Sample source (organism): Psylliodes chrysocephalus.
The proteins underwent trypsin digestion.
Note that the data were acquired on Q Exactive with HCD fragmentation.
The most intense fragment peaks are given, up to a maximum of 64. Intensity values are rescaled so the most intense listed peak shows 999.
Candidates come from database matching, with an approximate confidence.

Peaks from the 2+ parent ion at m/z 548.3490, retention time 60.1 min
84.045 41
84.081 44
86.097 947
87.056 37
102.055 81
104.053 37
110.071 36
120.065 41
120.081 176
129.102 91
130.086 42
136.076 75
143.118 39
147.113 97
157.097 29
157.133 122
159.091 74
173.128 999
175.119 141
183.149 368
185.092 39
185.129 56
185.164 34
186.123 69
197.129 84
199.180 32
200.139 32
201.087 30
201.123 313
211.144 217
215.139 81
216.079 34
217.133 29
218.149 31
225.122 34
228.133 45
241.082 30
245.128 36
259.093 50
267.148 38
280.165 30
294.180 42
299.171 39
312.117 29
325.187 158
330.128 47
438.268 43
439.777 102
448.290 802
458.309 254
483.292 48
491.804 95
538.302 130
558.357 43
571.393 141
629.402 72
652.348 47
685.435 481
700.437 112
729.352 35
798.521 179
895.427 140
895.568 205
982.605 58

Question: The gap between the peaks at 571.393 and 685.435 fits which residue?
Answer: The distance between the peaks is 114.042, which fits the residue mass of asparagine (N), 114.043.

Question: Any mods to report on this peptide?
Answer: Negative.

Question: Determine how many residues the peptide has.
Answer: 10 amino acid residues.

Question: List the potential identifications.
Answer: ISPLNLGLLR
Estimated confidence: confident, 99%
Other candidates: none found

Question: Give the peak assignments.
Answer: 173.128 -> a2; 86.097 -> immonium L/I; 448.290 -> y8 2+; 685.435 -> y6; 183.149 -> int. PL-CO; 201.123 -> b2; 458.309 -> y4; 211.144 -> int. PL; 895.568 -> y8; 798.521 -> y7; 325.187 -> int. PLN; 175.119 -> y1; 571.393 -> y5; 439.777 -> y8-NH3 2+; 491.804 -> y9 2+; 982.605 -> y9; 483.292 -> y9-NH3 2+; 228.133 -> int. LN; 438.268 -> int. PLNL; 185.092 -> int. SP; 87.056 -> immonium N; 200.139 -> int. LN-CO; 280.165 -> b3-H2O; 157.097 -> int. SP-CO